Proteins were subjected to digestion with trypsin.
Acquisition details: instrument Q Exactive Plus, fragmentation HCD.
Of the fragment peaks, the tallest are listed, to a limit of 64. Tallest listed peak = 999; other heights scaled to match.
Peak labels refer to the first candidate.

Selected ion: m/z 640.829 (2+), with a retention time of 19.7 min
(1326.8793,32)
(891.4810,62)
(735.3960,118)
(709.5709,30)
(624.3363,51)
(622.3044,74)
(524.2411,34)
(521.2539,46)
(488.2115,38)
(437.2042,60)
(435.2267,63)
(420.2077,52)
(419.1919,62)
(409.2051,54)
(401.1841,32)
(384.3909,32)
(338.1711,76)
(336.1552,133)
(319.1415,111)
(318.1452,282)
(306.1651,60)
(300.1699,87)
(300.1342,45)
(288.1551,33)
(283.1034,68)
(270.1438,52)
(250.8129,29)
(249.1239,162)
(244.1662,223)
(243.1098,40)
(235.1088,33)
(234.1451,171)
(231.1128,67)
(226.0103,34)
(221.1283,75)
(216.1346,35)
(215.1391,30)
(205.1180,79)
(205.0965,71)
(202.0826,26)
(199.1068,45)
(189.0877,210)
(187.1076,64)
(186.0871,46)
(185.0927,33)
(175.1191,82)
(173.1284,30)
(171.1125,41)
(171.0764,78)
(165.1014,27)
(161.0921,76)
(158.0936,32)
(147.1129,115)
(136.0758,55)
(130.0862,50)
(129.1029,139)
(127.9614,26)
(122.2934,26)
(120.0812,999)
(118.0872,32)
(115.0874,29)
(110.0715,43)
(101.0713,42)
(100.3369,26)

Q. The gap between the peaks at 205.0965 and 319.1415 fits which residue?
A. The separation is 114.0450, consistent with asparagine (N) at residue mass 114.0429.

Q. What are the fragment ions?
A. [(147.11, "y1 +K"), (234.15, "y2 +S"), (420.21, "y4 +AD"), (521.25, "y5 +T"), (622.30, "y6 +T"), (735.40, "y7 +I"), (891.48, "y9 +GV"), (205.10, "b2 +FG"), (319.14, "b3 +N"), (129.10, "y1-H2O"), (130.09, "y1-NH3"), (216.13, "y2-H2O"), (243.11, "internal-GNA"), (300.13, "internal-GNAG"), (120.08, "imm. F")]

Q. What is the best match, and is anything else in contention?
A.
  FGNAGVITTADSK (0.99)